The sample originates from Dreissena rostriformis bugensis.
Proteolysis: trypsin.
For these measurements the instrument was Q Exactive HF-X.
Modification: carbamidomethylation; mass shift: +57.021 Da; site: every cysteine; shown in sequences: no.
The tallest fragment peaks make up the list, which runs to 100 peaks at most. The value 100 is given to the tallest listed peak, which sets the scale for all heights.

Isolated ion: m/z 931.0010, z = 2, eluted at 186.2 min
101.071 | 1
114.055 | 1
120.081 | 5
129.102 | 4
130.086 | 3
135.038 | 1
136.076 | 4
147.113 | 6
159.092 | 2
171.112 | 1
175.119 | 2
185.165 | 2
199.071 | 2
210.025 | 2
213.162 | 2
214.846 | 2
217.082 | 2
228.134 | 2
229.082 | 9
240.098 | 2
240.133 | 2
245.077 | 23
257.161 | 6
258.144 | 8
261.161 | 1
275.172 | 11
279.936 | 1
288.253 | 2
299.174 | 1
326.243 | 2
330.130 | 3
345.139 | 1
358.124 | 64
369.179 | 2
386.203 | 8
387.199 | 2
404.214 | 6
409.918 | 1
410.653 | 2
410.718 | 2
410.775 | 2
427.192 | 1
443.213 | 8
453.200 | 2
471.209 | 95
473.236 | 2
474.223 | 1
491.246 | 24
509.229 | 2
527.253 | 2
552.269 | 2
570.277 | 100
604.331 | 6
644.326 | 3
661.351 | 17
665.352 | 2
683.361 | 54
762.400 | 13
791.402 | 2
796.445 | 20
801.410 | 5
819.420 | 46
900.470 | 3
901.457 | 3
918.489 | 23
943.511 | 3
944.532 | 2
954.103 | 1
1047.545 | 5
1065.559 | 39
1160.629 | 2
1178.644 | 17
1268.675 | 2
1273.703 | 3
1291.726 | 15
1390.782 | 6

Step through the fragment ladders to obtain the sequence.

The precursor, m/z 931.0010 with charge state 2+, has neutral mass 1859.987 Da.

y series, C-terminal residue first, counted from water plus a proton (19.018):
y1 147.113: +128.095 = K
y2 275.172: +128.059 = Q
y3 404.214: +129.042 = E
y4 491.246: +87.032 = S
y5 604.331: +113.085 = L/I
y6 661.351: +57.020 = G
y7 762.400: +101.049 = T
y8 819.420: +57.020 = G
y9 918.489: +99.069 = V
y10 1065.559: +147.070 = F
y11 1178.644: +113.085 = L/I
y12 1291.726: +113.082 = L/I
y13 1390.782: +99.056 = V
MH+ - last y ion: 470.21 = a stretch that the mass alone does not identify

b-ion ladder, read starting at the N-terminus, from a single proton (1.007):
b1 114.055: +113.048 = A with the terminal +42.01
b2 229.082: +115.027 = D
b3 358.124: +129.042 = E
b4 471.209: +113.085 = L/I
b5 570.277: +99.068 = V
b6 683.361: +113.084 = L/I
b7 796.445: +113.084 = L/I
b8 943.511: +147.066 = F

(ac)-ADELVLLFVGTGLSEQK is the matched peptide, and its calculated mass is 1859.988 Da. Note that the steps do not separate L from I.

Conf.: 0.99
What each peak is:
immonium Q 101.07
b1 114.06
immonium F 120.08
y1-H2O 129.10
y1-NH3 130.09
y1 147.11
internal GL 171.11
internal LV-CO 185.17
internal SE-H2O 199.07
internal LV 213.16
internal SE 217.08
b2 229.08
internal DE 245.08
y2-H2O 257.16
y2-NH3 258.14
internal LF 261.16
y2 275.17
internal LVL 326.24
a3 330.13
internal SEQ 345.14
b3 358.12
y3-H2O 386.20
y3 404.21
a4 443.21
b4-H2O 453.20
b4 471.21
y4-H2O 473.24
y4-NH3 474.22
y4 491.25
b5-H2O 552.27
b5 570.28
y5 604.33
y6-NH3 644.33
y6 661.35
b6-H2O 665.35
b6 683.36
y7 762.40
b7 796.45
y8-H2O 801.41
y8 819.42
y9-NH3 901.46
y9 918.49
b8 943.51
y10-H2O 1047.55
y10 1065.56
y11-H2O 1160.63
y11 1178.64
y12 1291.73
y13 1390.78